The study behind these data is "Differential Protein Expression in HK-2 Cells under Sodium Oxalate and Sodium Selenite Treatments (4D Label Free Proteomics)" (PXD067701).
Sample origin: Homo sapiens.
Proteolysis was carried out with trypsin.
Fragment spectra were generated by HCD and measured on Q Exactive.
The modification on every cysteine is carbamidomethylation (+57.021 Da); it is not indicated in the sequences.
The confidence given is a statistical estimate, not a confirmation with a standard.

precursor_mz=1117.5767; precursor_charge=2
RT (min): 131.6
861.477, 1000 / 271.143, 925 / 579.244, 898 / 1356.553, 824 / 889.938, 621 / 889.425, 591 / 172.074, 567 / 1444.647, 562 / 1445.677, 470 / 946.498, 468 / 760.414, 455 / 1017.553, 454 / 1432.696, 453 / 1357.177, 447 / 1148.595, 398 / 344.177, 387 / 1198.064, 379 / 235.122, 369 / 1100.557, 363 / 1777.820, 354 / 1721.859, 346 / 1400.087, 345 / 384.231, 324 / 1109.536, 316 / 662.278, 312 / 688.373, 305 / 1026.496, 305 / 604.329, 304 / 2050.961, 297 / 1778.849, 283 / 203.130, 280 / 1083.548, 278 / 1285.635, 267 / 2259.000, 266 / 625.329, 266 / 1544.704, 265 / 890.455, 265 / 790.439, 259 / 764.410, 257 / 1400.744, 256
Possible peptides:
1. TLELPHVFVNCVECFTLR	0.60
Observed mass: 2233.139 Da
Explained peaks: 889.425 (y14^2+), 1444.647 (y11), 344.177 (b3), 1777.820 (y14), 790.439 (b7)